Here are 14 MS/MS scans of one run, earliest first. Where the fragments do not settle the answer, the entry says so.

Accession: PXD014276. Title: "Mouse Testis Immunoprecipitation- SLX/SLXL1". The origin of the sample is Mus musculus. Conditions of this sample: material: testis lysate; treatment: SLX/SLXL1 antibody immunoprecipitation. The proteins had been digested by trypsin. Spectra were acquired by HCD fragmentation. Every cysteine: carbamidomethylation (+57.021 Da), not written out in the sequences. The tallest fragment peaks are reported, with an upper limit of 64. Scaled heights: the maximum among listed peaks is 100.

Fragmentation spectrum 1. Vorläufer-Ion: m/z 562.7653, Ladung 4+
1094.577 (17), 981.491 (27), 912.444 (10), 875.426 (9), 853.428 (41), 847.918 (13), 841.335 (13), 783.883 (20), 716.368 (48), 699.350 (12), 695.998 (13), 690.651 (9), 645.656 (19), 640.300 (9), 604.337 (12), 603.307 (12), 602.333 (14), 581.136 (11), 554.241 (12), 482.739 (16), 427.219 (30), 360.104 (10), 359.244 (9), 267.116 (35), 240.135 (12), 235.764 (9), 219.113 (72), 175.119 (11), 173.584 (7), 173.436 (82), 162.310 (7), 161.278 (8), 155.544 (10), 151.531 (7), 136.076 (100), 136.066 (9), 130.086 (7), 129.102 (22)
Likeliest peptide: YMEEKDDEILQHNNELAR via the M+1 peak (prob. 99%)
Calculated monoisotopic mass: 2246.0274 Da
From protein: Coiled-coil domain-containing protein 42 (Ccdc42, Q5SV66)
Residues: 206-223
Peak assignments: 175.119 -> y1, 359.244 -> y3, 602.333 -> y5, 716.368 -> y6, 853.428 -> y7, 427.219 -> y7++, 981.491 -> y8, 1094.577 -> y9, 604.337 -> y10++, 783.883 -> y13++, 847.918 -> y14++, 912.444 -> y15++, 699.350 -> y6-NH3, 482.739 -> y8-NH3++, 267.116 -> a2, 360.104 -> internal-DDE, 136.076 -> immonium Y

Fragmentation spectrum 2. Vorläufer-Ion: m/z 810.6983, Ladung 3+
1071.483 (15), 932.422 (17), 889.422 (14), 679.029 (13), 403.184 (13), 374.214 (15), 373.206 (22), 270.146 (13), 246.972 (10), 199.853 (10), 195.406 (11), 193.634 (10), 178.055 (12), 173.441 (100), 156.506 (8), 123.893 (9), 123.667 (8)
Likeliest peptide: SSLDYSSDSDQSHVQVYSAPEK via the M+1 peak (prob. 60%)
Peak assignments: 373.206 -> y3, 932.422 -> y17++, 1071.483 -> y19++, 403.184 -> b4, 270.146 -> b3-H2O

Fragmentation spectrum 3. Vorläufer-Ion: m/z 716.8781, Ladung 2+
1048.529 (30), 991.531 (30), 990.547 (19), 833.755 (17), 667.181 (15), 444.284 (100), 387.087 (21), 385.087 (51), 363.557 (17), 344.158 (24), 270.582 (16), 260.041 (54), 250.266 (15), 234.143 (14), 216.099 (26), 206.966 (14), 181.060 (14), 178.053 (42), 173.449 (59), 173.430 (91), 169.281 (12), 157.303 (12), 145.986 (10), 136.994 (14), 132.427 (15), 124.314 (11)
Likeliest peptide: SQQVLCSSVPLSK (prob. 75%)
Peak assignments: 234.143 -> y2, 444.284 -> y4, 216.099 -> b2, 344.158 -> b3

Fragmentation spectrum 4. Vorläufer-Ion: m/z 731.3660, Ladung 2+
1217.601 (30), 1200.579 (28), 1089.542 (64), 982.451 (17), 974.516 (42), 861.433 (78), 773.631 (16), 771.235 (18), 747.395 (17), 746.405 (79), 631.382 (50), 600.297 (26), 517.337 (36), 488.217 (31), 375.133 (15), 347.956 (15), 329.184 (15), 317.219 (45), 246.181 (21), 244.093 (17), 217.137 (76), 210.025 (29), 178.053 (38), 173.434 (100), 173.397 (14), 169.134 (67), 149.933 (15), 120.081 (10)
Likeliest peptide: LMQDLDN[Deamidated]NSIAVK (prob. 65%); alternatively LMQDLDNN[Deamidated]SIAVK (prob. 35%)
Same sequence; the site is what is uncertain.
From protein: Pericentriolar material 1 protein (Pcm1, Q9R0L6)
Residues: 1687-1699
Peak assignments for the leading candidate: 246.181 -> y2, 317.219 -> y3, 517.337 -> y5, 631.382 -> y6, 746.405 -> y7, 861.433 -> y8, 974.516 -> y9, 1089.542 -> y10, 1217.601 -> y11, 488.217 -> b4, 1200.579 -> y11-NH3, 600.297 -> y11-H2O++, 217.137 -> a2, 244.093 -> internal-QD, 375.133 -> internal-MQD

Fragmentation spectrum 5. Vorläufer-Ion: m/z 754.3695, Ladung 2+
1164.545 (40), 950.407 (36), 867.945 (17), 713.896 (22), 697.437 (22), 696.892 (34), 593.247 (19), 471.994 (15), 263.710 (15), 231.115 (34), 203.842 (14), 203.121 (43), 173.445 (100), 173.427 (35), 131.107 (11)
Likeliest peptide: MVLTLTQQN[Deamidated]DESK (prob. 75%)
Peak assignments: 593.247 -> y5, 950.407 -> y8, 1164.545 -> y10, 231.115 -> b2, 203.121 -> a2

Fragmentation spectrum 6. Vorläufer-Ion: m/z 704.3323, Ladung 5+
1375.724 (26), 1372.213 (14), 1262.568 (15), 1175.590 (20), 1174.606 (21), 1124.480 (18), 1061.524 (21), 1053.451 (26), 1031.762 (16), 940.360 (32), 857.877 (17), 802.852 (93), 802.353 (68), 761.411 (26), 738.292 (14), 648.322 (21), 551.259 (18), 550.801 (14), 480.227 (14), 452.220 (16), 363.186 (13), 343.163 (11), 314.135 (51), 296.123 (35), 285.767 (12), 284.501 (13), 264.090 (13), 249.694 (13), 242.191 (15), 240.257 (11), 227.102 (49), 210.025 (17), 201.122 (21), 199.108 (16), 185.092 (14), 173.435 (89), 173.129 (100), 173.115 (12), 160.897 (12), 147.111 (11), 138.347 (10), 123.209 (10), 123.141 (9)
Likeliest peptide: TVEGNLPYHHLLPESPEPSASHALSDDEMSEK via the M+1 peak (prob. 90%)
Calculated monoisotopic mass: 3515.6151 Da
From protein: CDK5 regulatory subunit-associated protein 2 (Cdk5rap2, Q8K389)
Residues: 1343-1374
Peak assignments: 147.111 -> y1, 363.186 -> y3, 738.292 -> y6, 940.360 -> y8, 1053.451 -> y9, 1124.480 -> y10, 802.353 -> y15++, 201.122 -> b2, 857.877 -> y16-H2O++, 173.129 -> a2, 296.123 -> internal-PES-H2O, 314.135 -> internal-PES, 343.163 -> internal-PSAS, 551.259 -> internal-PSASHA, 648.322 -> internal-PYHHL, 761.411 -> internal-PYHHLL, 802.852 -> y15++ isotope

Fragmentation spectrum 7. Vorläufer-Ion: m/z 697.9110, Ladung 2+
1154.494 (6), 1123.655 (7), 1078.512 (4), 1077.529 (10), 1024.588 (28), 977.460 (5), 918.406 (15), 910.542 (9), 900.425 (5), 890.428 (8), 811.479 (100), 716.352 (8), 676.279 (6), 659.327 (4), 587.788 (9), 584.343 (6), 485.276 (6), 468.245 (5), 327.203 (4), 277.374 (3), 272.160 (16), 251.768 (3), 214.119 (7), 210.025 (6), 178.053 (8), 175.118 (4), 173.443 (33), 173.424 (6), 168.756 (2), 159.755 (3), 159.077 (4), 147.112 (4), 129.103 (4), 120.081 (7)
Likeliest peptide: SALVNVPAAQAVVR (prob. 90%)
Calculated monoisotopic mass: 1393.8041 Da
From protein: CDK5 regulatory subunit-associated protein 2 (Cdk5rap2, Q8K389)
Residues: 1006-1019
Peak assignments: 175.118 -> y1, 811.479 -> y8, 910.542 -> y9, 1024.588 -> y10, 1123.655 -> y11, 159.077 -> b2, 272.160 -> b3, 485.276 -> b5, 584.343 -> b6, 468.245 -> b5-NH3, 214.119 -> internal-VN, 327.203 -> internal-LVN

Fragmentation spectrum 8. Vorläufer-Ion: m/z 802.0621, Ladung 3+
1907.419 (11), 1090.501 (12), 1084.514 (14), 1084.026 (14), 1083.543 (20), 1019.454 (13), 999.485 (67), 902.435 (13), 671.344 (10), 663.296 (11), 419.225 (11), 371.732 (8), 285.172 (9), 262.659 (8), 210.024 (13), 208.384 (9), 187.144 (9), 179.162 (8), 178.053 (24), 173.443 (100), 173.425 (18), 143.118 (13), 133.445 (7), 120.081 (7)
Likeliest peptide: AVVSIDQNLATSNAENLEDSANK via the M+1 peak (prob. 60%)
Peak assignments: 419.225 -> y4, 663.296 -> y6, 1019.454 -> y9, 1090.501 -> y10, 143.118 -> a2

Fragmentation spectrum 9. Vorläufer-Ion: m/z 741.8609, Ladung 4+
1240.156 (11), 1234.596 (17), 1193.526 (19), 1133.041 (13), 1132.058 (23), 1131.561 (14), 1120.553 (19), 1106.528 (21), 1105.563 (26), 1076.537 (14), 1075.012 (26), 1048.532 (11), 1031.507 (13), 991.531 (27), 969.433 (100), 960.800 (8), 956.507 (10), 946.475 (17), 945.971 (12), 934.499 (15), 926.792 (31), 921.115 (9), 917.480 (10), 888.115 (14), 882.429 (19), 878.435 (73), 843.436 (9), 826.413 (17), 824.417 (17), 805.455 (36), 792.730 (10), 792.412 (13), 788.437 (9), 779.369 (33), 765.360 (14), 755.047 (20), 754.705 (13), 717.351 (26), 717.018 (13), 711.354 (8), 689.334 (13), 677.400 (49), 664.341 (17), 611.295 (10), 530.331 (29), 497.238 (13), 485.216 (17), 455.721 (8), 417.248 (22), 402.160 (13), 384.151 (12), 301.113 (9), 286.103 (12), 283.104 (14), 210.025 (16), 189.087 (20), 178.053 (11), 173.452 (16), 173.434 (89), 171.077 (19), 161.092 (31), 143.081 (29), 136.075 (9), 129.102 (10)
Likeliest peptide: STDGQTILSGDKDGLVAISHPCTGMTFR (prob. 90%)
Calculated monoisotopic mass: 2963.4117 Da
From protein: WD repeat-containing protein 90 (Wdr90, Q6ZPG2)
Residues: 1660-1687
Peak assignments: 611.295 -> y5, 969.433 -> y8, 485.216 -> y8++, 1193.526 -> y10, 689.334 -> y12++, 1031.507 -> y19++, 1075.012 -> y20++, 717.018 -> y20+++, 1131.561 -> y21++, 754.705 -> y21+++, 792.412 -> y22+++, 189.087 -> b2, 171.077 -> b2-H2O, 286.103 -> b3-H2O, 161.092 -> a2, 301.113 -> internal-DGQ, 717.351 -> y20+++ isotope, 1132.058 -> y21++ isotope

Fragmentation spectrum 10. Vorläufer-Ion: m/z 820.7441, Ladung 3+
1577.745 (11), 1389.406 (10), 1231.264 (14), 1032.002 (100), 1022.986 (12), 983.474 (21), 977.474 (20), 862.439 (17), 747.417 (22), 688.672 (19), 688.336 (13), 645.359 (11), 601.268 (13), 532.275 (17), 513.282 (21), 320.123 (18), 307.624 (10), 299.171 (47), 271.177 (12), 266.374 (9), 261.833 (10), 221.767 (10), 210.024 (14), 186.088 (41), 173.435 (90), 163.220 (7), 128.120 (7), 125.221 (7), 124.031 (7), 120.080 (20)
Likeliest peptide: ANLVPPYQDSVGNKN[Deamidated]DGGFPLTR (prob. 85%)
Calculated monoisotopic mass: 2459.2081 Da
From protein: Tudor domain-containing protein 6 (Tdrd6, P61407)
Residues: 1239-1261
Peak assignments: 747.417 -> y7, 862.439 -> y8, 977.474 -> y9, 1577.745 -> y15, 983.474 -> y18++, 1032.002 -> y19++, 186.088 -> b2, 299.171 -> b3, 1022.986 -> y19-H2O++, 271.177 -> a3, 120.080 -> immonium F

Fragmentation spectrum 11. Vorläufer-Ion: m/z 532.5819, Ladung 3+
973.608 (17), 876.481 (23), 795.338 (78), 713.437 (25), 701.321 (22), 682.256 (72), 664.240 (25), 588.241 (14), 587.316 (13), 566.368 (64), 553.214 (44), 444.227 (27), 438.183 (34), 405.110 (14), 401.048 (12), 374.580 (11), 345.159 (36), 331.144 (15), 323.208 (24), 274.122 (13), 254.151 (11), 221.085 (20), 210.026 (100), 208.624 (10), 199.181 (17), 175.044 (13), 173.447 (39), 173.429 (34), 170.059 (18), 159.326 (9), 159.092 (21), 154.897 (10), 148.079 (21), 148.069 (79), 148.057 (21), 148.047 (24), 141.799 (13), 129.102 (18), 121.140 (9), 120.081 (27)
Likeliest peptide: ICAVQEVIEDCMK via the M+1 peak (prob. 99%)
Calculated monoisotopic mass: 1593.7201 Da
From protein: BAG family molecular chaperone regulator 5 (Bag5, Q8CI32)
Residues: 156-168
Peak assignments: 438.183 -> y3, 553.214 -> y4, 682.256 -> y5, 795.338 -> y6, 274.122 -> b2, 345.159 -> b3, 444.227 -> b4, 701.321 -> b6, 129.102 -> y1-H2O, 664.240 -> y5-H2O, 331.144 -> internal-CAV, 405.110 -> internal-EDC

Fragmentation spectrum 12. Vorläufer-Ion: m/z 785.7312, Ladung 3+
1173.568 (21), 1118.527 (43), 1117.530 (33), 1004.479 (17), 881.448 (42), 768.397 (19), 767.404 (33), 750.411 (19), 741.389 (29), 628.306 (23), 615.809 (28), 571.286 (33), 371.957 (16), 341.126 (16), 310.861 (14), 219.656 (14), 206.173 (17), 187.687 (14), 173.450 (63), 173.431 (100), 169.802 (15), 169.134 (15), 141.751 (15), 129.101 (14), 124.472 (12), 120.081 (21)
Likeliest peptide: NREEVIFDNLMLNPVSQLSH (prob. 90%)
Calculated monoisotopic mass: 2354.1689 Da
From protein: Centrosomal protein of 170 kDa protein B (Cep170b, Q80U49)
Residues: 1411-1430
Peak assignments: 571.286 -> y5, 767.404 -> y7, 881.448 -> y8, 628.306 -> b5, 741.389 -> b6, 1117.530 -> b9, 615.809 -> b10++, 120.081 -> immonium F, 1118.527 -> b9 isotope

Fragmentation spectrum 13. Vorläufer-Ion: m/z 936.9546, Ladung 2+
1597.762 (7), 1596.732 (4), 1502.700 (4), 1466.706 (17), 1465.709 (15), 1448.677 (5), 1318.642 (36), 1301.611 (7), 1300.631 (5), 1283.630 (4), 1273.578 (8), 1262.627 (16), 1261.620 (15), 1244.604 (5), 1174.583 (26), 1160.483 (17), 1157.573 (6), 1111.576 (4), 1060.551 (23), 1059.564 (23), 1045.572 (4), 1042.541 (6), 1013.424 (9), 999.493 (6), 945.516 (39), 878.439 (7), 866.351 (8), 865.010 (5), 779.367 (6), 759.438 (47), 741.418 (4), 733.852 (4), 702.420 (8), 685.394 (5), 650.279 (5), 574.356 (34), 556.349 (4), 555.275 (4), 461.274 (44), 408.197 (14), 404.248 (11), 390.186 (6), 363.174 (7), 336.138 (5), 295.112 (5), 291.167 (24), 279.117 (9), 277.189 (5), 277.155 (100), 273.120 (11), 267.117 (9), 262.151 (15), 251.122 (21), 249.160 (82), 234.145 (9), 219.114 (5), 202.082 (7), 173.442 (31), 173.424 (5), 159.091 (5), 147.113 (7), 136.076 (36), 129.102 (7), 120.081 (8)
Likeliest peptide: LYMFGSN[Deamidated]NWGQLGLGSK (prob. 55%); alternatively LYMFGSNN[Deamidated]WGQLGLGSK (prob. 45%)
Same sequence; the site is what is uncertain.
From protein: X-linked retinitis pigmentosa GTPase regulator (Rpgr, Q9R0X5)
Residues: 56-72
Peak assignments for the leading candidate: 147.113 -> y1, 234.145 -> y2, 291.167 -> y3, 404.248 -> y4, 461.274 -> y5, 574.356 -> y6, 702.420 -> y7, 759.438 -> y8, 945.516 -> y9, 1059.564 -> y10, 1174.583 -> y11, 1261.620 -> y12, 1318.642 -> y13, 1465.709 -> y14, 277.155 -> b2, 408.197 -> b3, 129.102 -> y1-H2O, 556.349 -> y6-H2O, 685.394 -> y7-NH3, 1042.541 -> y10-NH3, 1244.604 -> y12-NH3, 1300.631 -> y13-H2O, 1301.611 -> y13-NH3, 1448.677 -> y14-NH3, 390.186 -> b3-H2O, 249.160 -> a2, 251.122 -> internal-MF-CO, 267.117 -> internal-YM-CO, 279.117 -> internal-MF, 295.112 -> internal-YM, 336.138 -> internal-MFG, 120.081 -> immonium F, 136.076 -> immonium Y, 159.091 -> immonium W, 1262.627 -> y12 isotope, 1466.706 -> y14 isotope

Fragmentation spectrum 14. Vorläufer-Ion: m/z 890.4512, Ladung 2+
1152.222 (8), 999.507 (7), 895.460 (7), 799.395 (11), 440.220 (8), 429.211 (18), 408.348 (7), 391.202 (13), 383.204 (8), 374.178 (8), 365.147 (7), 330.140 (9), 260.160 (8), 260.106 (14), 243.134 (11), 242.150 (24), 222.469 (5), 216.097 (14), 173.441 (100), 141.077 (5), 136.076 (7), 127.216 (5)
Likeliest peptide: NTNVLEQLSYNIMQL (prob. 99%)
Calculated monoisotopic mass: 1778.8873 Da
From protein: Tudor domain-containing protein 6 (Tdrd6, F2Z429)
Residues: 1013-1027
Peak assignments: 260.160 -> y2, 391.202 -> y3, 216.097 -> b2, 330.140 -> b3, 429.211 -> b4, 799.395 -> b7, 999.507 -> b9, 242.150 -> y2-H2O, 243.134 -> y2-NH3, 374.178 -> y3-NH3, 895.460 -> b8-NH3, 365.147 -> internal-SYN, 136.076 -> immonium Y